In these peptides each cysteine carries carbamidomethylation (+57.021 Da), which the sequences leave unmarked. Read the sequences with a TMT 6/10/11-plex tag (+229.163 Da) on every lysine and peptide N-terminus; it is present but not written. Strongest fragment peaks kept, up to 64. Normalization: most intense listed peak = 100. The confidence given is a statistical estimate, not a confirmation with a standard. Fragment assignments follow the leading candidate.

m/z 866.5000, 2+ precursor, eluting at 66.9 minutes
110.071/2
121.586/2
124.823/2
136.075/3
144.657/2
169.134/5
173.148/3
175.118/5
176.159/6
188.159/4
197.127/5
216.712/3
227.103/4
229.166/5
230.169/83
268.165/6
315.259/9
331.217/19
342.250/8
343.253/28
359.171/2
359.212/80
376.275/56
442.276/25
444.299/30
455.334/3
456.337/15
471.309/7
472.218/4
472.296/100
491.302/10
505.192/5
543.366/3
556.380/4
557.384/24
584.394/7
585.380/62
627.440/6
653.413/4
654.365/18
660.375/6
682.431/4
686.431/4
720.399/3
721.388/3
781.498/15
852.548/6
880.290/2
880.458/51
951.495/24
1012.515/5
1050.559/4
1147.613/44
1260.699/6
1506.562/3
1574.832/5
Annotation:
m/z 376.28: y1 +K
m/z 491.30: y2 +D
m/z 654.37: y3 +Y
m/z 880.46: y5 +PE
m/z 951.50: y6 +A
m/z 1050.56: y7 +V
m/z 1147.61: y8 +P
m/z 1260.70: y9 +I
m/z 359.21: b1 +E
m/z 472.30: b2 +I
m/z 585.38: b3 +I
m/z 682.43: b4 +P
m/z 781.50: b5 +V
m/z 331.22: a1
m/z 444.30: a2
m/z 557.38: a3
m/z 169.13: internal-PV-CO
m/z 197.13: internal-PV
m/z 227.10: internal-PE
m/z 268.17: internal-PVA
m/z 505.19: internal-PEYD
m/z 136.08: imm(Y)
m/z 230.17: whole tag
Candidates, best first:
- EIIPVAPEYDK - 99%
Modified residues: only the fixed ones; Formula: C75[13C]8H132N14[15N]2O23; Monoisotopic mass: 1730.9860 Da; Cleavages seen: 9 of 10; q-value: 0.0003; Source protein: Medium-chain specific acyl-CoA dehydrogenase, mitochondrial (Acadm, P45952); Taxon: Mus musculus; Neutral mass: 1730.985 Da; Residues the ladder does not order: P7-E8

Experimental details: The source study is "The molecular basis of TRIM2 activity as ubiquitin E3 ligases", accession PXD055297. Species listed for the study: Homo sapiens and Mus musculus. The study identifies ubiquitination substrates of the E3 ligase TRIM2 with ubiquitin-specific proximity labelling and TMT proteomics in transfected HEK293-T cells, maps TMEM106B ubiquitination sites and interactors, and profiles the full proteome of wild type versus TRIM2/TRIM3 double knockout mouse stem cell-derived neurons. Sample conditions: method: TMT isobaric labelling, high pH reversed-phase fractionation, nanoLC-MS/MS DDA; fraction: fraction 11. Protease for the digest: trypsin. The peptide ions were fragmented by HCD.